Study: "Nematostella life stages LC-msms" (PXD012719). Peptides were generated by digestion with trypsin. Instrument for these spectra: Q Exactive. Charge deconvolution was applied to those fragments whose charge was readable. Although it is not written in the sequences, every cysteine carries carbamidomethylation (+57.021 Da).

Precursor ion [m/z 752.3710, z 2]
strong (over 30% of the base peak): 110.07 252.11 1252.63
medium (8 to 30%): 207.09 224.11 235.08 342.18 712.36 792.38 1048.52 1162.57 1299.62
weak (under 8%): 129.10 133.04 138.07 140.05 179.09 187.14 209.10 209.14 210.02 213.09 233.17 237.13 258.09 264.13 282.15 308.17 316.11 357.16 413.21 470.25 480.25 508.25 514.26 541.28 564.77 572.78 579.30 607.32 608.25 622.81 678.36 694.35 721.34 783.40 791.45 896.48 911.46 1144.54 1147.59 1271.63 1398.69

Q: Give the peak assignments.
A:
ion	m/z
y3	342.18
y4	413.21
y5	514.26
y7	712.36
y8	783.40
y9	896.48
y12	1252.63
b2	252.11
b5	608.25
b6	721.34
b7	792.38
b11	1162.57
b12	1299.62
b13	1398.69
y7-H2O	694.35
b2-NH3	235.08
b11-H2O	1144.54
b11-H2O 2+	572.78
a2	224.11
a12	1271.63
int(AH)	209.10
int(HV-CO)	209.14
int(HV)	237.13
int(PC)	258.09
int(AHV)	308.17
int(PCV)	357.16
int(PCVL)	470.25
int(PTTAH)	508.25
int(PTTAHV)	607.32
immonium H	110.07
immonium C(cam)	133.04

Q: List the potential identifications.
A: HNPCVLAPTTAHVS
Confidence: 99%